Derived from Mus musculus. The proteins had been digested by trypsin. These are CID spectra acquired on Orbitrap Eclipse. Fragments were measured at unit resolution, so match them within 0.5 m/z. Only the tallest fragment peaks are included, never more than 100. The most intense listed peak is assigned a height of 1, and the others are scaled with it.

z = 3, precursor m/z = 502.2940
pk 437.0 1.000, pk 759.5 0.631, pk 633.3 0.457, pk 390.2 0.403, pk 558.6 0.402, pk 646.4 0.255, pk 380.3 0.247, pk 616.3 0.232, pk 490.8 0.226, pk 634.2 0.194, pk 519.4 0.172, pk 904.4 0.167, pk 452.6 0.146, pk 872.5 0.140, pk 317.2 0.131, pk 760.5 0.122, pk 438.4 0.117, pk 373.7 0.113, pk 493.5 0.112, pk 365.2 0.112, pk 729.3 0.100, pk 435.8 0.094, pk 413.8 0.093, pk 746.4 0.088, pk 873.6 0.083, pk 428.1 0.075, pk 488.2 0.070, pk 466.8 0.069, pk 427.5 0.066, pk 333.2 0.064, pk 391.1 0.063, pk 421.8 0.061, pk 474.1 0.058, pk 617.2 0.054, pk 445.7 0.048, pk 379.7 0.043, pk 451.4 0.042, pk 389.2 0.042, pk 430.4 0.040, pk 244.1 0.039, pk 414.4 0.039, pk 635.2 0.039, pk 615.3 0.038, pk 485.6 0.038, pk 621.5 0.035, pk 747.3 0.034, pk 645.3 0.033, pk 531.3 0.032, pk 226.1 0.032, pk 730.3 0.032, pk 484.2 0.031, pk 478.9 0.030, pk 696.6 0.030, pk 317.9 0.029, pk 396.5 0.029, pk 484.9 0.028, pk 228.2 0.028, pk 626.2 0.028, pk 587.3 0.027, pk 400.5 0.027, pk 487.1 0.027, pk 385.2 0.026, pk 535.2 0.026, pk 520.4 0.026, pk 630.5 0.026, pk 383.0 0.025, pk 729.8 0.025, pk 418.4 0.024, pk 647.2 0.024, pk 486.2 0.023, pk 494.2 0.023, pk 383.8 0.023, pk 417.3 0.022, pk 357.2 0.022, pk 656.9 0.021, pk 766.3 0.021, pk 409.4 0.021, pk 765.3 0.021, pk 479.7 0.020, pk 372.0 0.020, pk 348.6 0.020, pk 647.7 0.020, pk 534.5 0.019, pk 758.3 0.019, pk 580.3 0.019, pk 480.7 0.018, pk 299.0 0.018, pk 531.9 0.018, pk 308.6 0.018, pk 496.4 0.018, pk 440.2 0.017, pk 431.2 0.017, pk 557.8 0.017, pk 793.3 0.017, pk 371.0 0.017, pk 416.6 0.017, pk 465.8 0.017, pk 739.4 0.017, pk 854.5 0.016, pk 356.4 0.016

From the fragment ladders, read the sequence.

The precursor appears at m/z 502.2940 with charge 3+; its neutral mass is 1503.860 Da.

y series, C-terminal residue first, counted from water plus a proton (19.018):
y 333.2: +314.2 = a gap consistent with Q + W
y 390.2: +57.0 = G
y 519.4: +129.2 = E
y 633.3: +113.9 = N
y 746.4: +113.1 = L/I
From the last y ion to the whole peptide (MH+): 758.5 = an open gap

For the b series, read from the N-terminus and start from a proton (1.007):
b1 418.4: +417.4 = L/I with the terminal +304.21
b2 531.3: +112.9 = L/I
b3 646.4: +115.1 = D
b4 759.5: +113.1 = L/I
b5 872.5: +113.0 = L/I

Sequence with mass gaps: [TMTpro]-LLDLLNEG<gap 314.2>. Mass does not tell L from I, so L stands for either.

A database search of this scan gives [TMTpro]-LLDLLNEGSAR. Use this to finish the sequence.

Gap 314.2 -> SAR (314.170)
Whole peptide: calculated 1503.858 Da, measured 1503.860.

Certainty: firm, 99%
What each peak is: b5^2+ (437.0); b4 (759.5); y6 (633.3); y4 (390.2); b7^2+ (558.6); b3 (646.4); b4^2+ (380.3); y6-17 (616.3); y6 M+1 (634.2); y5 (519.4); b5 (872.5); y6^2+ (317.2); b4 M+1 (760.5); y7^2+ (373.7); y7-17^2+ or y7-18^2+ (365.2); y7 (746.4); b5 M+1 (873.6); y3 (333.2); y4 M+1 (391.1); y6-17 M+1 (617.2); y7 M+1 (747.3); b2 (531.3); y5 M+1 (520.4); b1 (418.4)